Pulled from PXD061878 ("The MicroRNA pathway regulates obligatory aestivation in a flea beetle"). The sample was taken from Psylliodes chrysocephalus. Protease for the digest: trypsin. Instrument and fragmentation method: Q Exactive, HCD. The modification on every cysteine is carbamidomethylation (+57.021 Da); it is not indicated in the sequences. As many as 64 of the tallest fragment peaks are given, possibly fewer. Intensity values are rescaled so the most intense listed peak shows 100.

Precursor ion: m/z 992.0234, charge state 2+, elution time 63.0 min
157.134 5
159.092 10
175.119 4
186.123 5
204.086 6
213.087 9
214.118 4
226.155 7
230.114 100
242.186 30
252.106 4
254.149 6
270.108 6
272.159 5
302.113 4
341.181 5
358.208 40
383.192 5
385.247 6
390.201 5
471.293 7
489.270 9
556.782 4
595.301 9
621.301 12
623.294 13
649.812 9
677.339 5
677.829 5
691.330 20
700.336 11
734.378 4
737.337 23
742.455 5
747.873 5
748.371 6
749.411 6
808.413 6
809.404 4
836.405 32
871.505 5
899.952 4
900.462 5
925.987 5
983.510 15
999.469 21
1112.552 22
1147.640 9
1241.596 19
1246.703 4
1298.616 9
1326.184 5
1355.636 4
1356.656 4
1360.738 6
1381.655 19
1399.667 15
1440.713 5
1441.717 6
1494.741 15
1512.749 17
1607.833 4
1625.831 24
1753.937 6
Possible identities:
1) ALWDHNVYLEGTLLKPN, probability 99%
Modified residues: none
Calculated monoisotopic mass: 1982.0262 Da
Precursor error: +3.1 ppm
Backbone bonds with an ion: 14 of 16
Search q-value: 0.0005
Protein match: Fructose-bisphosphate aldolase (PSYICH_LOCUS3347, A0A9P0G9X2)
Organism: Psylliodes chrysocephalus
Neutral mass: 1982.032 Da
Cleavage: one end was not made by the enzyme
Order not fixed by the main ion series: A1-L2, W3-D4
Matched peaks: 157.13 -> a2, 159.09 -> Imm-W, 186.12 -> int NV-CO, 213.09 -> y2-NH3, 214.12 -> int NV, 226.16 -> int KP, 230.11 -> y2, 242.19 -> int LK, 254.15 -> int GTL-H2O, 272.16 -> int GTL, 302.11 -> int WD, 341.18 -> y3-NH3, 358.21 -> y3, 385.25 -> int GTLL, 471.29 -> y4, 556.78 -> b9^2, 595.30 -> a5, 621.30 -> b10^2, 623.29 -> b5, 649.81 -> b11^2, 691.33 -> b12-H2O^2, 700.34 -> b12^2, 737.34 -> b6, 747.87 -> b13-H2O^2, 748.37 -> b13-NH3^2, 749.41 -> y13^2, 808.41 -> a7, 836.41 -> b7, 899.95 -> y15^2, 900.46 -> y15^2 iso1, 925.99 -> b16^2, 983.51 -> precursor-NH3^2, 999.47 -> b8, 1112.55 -> b9, 1147.64 -> y10, 1241.60 -> b10, 1246.70 -> y11, 1298.62 -> b11, 1360.74 -> y12, 1381.66 -> b12-H2O, 1399.67 -> b12, 1494.74 -> b13-H2O, 1512.75 -> b13, 1607.83 -> b14-H2O, 1625.83 -> b14, 1753.94 -> b15